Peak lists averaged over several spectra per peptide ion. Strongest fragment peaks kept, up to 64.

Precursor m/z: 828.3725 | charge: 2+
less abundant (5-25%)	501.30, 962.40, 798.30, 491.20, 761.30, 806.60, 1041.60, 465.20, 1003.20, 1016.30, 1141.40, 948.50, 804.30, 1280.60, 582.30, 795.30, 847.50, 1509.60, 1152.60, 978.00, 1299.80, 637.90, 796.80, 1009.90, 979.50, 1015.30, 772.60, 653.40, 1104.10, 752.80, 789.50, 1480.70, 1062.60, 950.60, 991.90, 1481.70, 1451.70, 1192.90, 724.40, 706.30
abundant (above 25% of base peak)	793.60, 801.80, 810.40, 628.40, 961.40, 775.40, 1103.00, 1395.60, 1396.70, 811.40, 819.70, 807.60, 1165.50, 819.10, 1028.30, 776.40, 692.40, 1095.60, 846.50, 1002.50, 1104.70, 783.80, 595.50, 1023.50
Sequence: IFDDGFDAFYNFGK (99%)
Chemical formula: C80H102N16O23; Theoretical neutral mass: 1654.7304 Da; Organism: Schizosaccharomyces pombe; Order not shown by the fragments: I1-F2, G5-F6, N11-G13
Peak identities:
ion	m/z
y_4	465.20
b_4	491.20
y_5	628.40
y_6	775.40
y_6 isotope	776.40
b_7	810.40
b_7 isotope	811.40
parent-H2O²⁺	819.70
y_7	846.50
y_7 isotope	847.50
y_8	961.40
y_8 isotope	962.40
b_9	1028.30
y_10	1165.50
y_11	1280.60
y_12	1395.60
y_12 isotope	1396.70
b_13	1509.60

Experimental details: The sample is from Schizosaccharomyces pombe. The fragmentation method was CID. Fragment m/z values are accurate only to about 0.5.